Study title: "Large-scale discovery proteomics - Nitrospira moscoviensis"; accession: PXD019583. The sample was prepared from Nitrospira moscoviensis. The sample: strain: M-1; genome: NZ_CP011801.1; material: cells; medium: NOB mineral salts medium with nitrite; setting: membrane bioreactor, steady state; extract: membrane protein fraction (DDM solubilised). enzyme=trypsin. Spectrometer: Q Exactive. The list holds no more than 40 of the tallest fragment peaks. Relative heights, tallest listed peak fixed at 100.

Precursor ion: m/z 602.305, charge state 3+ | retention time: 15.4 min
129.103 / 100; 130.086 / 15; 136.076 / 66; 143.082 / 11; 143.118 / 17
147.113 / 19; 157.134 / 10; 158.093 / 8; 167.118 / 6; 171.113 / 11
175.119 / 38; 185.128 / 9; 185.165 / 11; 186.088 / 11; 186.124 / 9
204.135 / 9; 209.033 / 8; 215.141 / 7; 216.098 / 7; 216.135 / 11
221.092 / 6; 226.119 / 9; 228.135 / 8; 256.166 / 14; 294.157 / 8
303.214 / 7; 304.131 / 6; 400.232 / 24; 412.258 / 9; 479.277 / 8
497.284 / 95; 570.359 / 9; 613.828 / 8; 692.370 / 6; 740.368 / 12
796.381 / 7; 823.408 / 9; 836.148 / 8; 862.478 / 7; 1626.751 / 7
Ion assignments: 175.119: y1 +R; 400.232: y4 +PGA; 497.284: y5 +P; 740.368: y7 +NE; 216.135: b2 +SK; 570.359: b6; 158.093: y1-NH3; 823.408: y8-CH4SO; 143.082: int AA; 157.134: int AL-CO; 185.128: int AL; 186.088: int GQ; 221.092: int YG; 226.119: int PGA; 256.166: int AAL; 136.076: immonium Y
Best hit: SKAALVYGQM[+15.9949]NEPPGAR, fairly high
PTMs: oxidation on M10; Formula: C77H125N23O25S; Intensity explained: 53%; Backbone bonds with an ion: 6 of 16; Protein match: ATP synthase subunit beta (atpD, A0A0K2G7Z8); Protein positions: 216-232; Protein's organism: Nitrospira moscoviensis; Neutral mass: 1803.893 Da; Residues whose order the peaks leave open: S1-K2, A3-V6, Y7-M10, N11-E12, P14-A16